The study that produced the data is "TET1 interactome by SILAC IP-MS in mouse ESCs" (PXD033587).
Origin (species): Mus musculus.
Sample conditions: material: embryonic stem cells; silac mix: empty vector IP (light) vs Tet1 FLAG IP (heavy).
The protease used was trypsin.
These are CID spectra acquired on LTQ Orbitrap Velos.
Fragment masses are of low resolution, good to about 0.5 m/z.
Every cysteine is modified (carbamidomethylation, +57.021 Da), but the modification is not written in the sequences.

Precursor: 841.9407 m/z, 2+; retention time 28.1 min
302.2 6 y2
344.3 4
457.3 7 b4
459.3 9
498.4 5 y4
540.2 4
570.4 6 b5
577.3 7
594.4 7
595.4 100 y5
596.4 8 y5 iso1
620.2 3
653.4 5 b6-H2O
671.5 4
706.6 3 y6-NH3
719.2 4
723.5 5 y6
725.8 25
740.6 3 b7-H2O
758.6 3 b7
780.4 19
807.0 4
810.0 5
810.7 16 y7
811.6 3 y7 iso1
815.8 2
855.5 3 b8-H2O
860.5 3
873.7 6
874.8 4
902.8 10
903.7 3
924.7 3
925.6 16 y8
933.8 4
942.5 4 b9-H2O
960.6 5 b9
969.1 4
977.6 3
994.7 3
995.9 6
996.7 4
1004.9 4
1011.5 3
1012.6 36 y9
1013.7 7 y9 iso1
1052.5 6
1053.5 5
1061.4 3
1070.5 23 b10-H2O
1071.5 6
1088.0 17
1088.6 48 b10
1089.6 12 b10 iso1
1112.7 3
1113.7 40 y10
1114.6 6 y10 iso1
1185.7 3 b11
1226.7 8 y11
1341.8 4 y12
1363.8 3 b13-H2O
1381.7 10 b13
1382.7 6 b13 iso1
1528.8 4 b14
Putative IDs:
1. LDLDLTSDSQPPVFK[Label:13C(6)15N(2)] (confidence 0.99)
Modified residues: a heavy SILAC label on K15; Formula: C69[13C]6H119N15[15N]2O26; Calculated monoisotopic mass: 1681.8654 Da; Precursor error: +0.8 ppm; Explained intensity: 67%; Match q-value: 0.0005; Protein's organism: Mus musculus; Measured neutral mass: 1681.867 Da